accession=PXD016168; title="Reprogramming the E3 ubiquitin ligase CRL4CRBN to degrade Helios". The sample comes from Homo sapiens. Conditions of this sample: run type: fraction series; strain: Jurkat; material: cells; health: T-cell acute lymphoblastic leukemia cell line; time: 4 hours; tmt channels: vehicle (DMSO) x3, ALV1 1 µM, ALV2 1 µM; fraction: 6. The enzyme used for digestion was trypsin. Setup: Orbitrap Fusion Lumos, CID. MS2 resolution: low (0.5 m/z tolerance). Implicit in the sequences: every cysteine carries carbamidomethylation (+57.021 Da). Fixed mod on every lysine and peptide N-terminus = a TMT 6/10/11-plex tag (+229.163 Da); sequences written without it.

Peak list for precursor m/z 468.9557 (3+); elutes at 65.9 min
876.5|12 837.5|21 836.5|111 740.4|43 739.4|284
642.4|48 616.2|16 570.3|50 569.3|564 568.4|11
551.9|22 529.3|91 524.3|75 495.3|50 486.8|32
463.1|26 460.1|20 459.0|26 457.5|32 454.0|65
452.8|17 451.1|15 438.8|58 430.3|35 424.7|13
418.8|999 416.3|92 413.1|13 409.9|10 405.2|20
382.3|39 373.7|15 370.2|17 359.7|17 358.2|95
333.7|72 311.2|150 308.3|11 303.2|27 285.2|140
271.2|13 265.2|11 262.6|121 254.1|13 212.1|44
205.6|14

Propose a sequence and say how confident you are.
QPNPPLILQR
Match probability: 0.99
Alternatives: none found

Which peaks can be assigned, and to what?
285.2	y2-H2O or b3 2+
303.2	y2
358.2	b1
382.3	b5 2+
416.3	y3
418.8	y7 2+
438.8	b6 2+
495.3	b7 2+
524.3	y9 2+
529.3	y4
551.9	b8 2+
569.3	b3
570.3	b3 iso1
642.4	y5
739.4	y6
740.4	y6 iso1
836.5	y7
837.5	y7 iso1
876.5	b6